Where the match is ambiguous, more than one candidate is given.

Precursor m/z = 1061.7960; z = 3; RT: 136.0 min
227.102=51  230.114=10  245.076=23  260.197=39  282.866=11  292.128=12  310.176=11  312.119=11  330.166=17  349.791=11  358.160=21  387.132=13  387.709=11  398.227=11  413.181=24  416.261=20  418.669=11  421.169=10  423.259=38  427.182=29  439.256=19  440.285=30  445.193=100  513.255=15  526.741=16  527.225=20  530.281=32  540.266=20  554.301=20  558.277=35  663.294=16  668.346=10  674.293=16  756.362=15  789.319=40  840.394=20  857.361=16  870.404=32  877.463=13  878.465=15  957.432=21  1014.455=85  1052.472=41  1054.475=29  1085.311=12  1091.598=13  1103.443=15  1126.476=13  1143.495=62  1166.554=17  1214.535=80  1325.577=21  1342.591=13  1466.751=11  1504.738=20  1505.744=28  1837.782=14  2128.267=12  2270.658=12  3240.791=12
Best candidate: SLEDIPEWNFDGSSTYQAEGSNSDMYLK
P(correct): 0.99
Alternatives: -
Modified residues: none | Monoisotopic mass: 3182.3663 Da | Matched intensity: 63% | Cleavages seen: 14 of 27 | Protein: Glutamine synthetase (LOC115592361, A0A671YVC0) | Species: Sparus aurata | Precursor neutral mass: 3182.366 Da | Stretches of unproven order: S1-E3, P6-D11, G12-Y16, S23-D24, L27-K28
Matched peaks: 227.102 [int. PE], 245.076 [int. ED], 260.197 [y2], 292.128 [int. YQ], 330.166 [b3], 358.160 [int. LED], 413.181 [int. PEW], 423.259 [y3], 427.182 [b4-H2O], 445.193 [b4], 527.225 [int. PEWN], 530.281 [a5], 540.266 [b5-H2O], 554.301 [y4], 558.277 [b5], 674.293 [int. PEWNF], 756.362 [y6], 789.319 [int. PEWNFD], 870.404 [y7], 957.432 [y8], 1014.455 [y9], 1126.476 [y10-NH3], 1143.495 [y10], 1214.535 [y11], 1325.577 [y12-NH3], 1342.591 [y12], 1837.782 [y17]

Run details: Taxon: Sparus aurata. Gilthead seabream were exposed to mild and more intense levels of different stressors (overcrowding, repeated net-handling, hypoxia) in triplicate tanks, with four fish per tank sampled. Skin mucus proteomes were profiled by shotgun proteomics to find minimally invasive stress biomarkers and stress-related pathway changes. The sample: material: skin mucus; treatment: hypoxia. Proteolysis was carried out with trypsin. Source instrument: Q Exactive.